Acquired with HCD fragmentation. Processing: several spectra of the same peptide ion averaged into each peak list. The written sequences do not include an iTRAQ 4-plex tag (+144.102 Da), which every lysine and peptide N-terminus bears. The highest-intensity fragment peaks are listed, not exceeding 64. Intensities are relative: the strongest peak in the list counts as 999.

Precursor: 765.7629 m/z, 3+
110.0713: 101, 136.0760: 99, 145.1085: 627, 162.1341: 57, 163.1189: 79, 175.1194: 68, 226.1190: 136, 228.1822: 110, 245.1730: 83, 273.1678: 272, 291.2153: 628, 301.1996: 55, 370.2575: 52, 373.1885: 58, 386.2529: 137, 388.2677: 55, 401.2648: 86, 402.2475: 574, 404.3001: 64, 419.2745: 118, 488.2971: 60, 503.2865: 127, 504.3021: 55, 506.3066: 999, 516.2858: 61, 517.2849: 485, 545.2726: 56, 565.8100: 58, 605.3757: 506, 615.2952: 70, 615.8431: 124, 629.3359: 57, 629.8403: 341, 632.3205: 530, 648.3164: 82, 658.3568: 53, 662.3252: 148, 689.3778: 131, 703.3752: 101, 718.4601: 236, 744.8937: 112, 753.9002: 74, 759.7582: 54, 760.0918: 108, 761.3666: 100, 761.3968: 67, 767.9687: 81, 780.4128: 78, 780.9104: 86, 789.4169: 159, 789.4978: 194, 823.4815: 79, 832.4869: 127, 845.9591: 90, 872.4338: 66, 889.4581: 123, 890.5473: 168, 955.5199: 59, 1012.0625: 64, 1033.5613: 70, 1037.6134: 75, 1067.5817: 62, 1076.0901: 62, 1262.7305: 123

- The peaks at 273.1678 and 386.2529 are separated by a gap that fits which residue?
  The match is leucine or isoleucine (L/I): gap 113.0851, residue mass 113.0841.

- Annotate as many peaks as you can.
  291.2153 -> y1 | 419.2745 -> y2 | 506.3066 -> y3 | 605.3757 -> y4 | 718.4601 -> y5 | 789.4978 -> y6 | 890.5473 -> y7 | 1037.6134 -> y8 | 1262.7305 -> y10 | 767.9687 -> y11²⁺ | 832.4869 -> y12²⁺ | 955.5199 -> y14²⁺ | 1012.0625 -> y15²⁺ | 273.1678 -> b1 | 386.2529 -> b2 | 632.3205 -> b4 | 761.3666 -> b5 | 1033.5613 -> b6 | 565.8100 -> b7²⁺ | 629.8403 -> b8²⁺ | 703.3752 -> b9²⁺ | 753.9002 -> b10²⁺ | 789.4169 -> b11²⁺ | 845.9591 -> b12²⁺ | 401.2648 -> y2-H2O | 402.2475 -> y2-NH3 | 488.2971 -> y3-H2O | 823.4815 -> y12-H2O²⁺ | 615.2952 -> b4-NH3 | 744.8937 -> b10-H2O²⁺ | 780.4128 -> b11-H2O²⁺ | 780.9104 -> b11-NH3²⁺ | 245.1730 -> a1 | 759.7582 -> parent-H2O³⁺ | 760.0918 -> parent-NH3³⁺ | 226.1190 -> int(PQ) | 370.2575 -> int(KP) | 373.1885 -> int(PQF) | 545.2726 -> int(PQFTA) | 648.3164 -> int(MDEK) | 658.3568 -> int(PQFTAL) | 145.1085 -> whole tag

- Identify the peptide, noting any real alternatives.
    QLMDEKPQFTALVSQK (99%)

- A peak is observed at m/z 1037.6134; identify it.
  The peak at m/z 1037.6134 is y8: the last 8 residues (FTALVSQK), charge 1+.

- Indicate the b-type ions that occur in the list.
  b1, b2, b4, b5, b6, b7, b8, b9, b10, b11 and b12.